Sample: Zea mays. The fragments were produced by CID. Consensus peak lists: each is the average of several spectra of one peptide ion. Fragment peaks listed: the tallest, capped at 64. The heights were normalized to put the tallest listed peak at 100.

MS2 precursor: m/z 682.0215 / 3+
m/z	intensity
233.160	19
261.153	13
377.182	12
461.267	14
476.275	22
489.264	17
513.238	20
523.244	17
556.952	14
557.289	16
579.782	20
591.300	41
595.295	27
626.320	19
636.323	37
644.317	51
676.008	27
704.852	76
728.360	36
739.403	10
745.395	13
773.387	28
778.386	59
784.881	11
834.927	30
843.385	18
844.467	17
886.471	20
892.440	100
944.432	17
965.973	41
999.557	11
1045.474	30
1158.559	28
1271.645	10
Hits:
#1 LFDLFHILTTDHDTVTR	99%
Mods: none
Formula: C93H142N24O28
Calculated monoisotopic mass: 2043.0425 Da
Share of listed intensity explained: 94%
Cleavages seen: 13 of 16
Stretches of unproven order: T14-R17
Matched peaks: 476.275 (y4) | 591.300 (y5) | 728.360 (y6) | 843.385 (y7) | 944.432 (y8) | 1045.474 (y9) | 523.244 (y9 2+) | 1158.559 (y10) | 579.782 (y10 2+) | 1271.645 (y11) | 704.852 (y12 2+) | 778.386 (y13 2+) | 834.927 (y14 2+) | 556.952 (y14 3+) | 892.440 (y15 2+) | 595.295 (y15 3+) | 965.973 (y16 2+) | 644.317 (y16 3+) | 261.153 (b2) | 489.264 (b4) | 636.323 (b5) | 773.387 (b6) | 886.471 (b7) | 999.557 (b8) | 784.881 (b13 2+) | 233.160 (a2) | 461.267 (a4) | 745.395 (a6) | 676.008 (parent-H2O 3+) | 513.238 (DLFH internal) | 557.289 (y14 3+ isotope)